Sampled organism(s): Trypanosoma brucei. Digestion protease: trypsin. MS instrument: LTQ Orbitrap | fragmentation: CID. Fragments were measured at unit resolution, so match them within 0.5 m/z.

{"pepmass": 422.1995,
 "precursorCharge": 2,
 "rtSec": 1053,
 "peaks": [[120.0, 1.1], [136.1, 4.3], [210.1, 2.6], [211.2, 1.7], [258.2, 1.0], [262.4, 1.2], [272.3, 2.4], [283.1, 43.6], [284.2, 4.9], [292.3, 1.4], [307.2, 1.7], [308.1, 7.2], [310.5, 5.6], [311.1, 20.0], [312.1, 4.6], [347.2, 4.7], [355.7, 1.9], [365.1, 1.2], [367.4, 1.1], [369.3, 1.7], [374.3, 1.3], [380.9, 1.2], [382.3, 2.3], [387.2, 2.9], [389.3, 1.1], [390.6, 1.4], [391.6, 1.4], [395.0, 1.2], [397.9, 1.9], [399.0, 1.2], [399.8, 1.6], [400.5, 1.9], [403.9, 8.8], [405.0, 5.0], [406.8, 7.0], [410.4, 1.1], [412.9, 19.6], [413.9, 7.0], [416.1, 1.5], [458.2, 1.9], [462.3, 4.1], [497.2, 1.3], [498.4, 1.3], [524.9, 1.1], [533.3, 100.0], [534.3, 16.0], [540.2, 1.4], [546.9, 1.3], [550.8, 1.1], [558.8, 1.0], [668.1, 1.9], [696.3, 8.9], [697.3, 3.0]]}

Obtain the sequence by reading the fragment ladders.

The 2+ precursor ion, m/z 422.1995, has neutral mass 842.384 Da.

The y series goes from the C-terminus, and its starting value is water plus a proton (19.018):
y(n) 347.2: +328.2 = a gap of unknown composition
y(n) 462.3: +115.1 = D
y(n) 533.3: +71.0 = A
y(n) 696.3: +163.0 = Y
Last y ion to whole peptide (MH+): 147.1 = F

The b series is read from the N-terminus and starts from a proton (1.007):
b2 311.1: +310.1 = tentatively F + Y, or M(+15.99) + Y, order unknown
b3 382.3: +71.2 = A
b(n) 697.3: +315.0 = tentatively E + W, order unknown
Going from the last b ion to the whole peptide (MH+ minus water): 128.1 = K/Q

Between the cleavages of b 697.3 and y 347.2, by the precursor mass: 200.1 = tentatively A + E, or L/I + S, or T + V, order unknown

Combined: FYAD[gap 200.1](K/Q). These steps give only the mass of each gap.

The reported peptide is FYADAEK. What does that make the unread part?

The gap of 200.1 is AE, calculated 200.080.
Total: 842.381 Da calculated, 842.384 Da from the precursor.

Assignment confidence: high, 99%
Marked peaks:
136.1: Imm-Y
283.1: a2
311.1: b2
347.2: y3
382.3: b3
412.9: precursor-H2O++
462.3: y4
533.3: y5
534.3: y5 M+1
696.3: y6
697.3: b6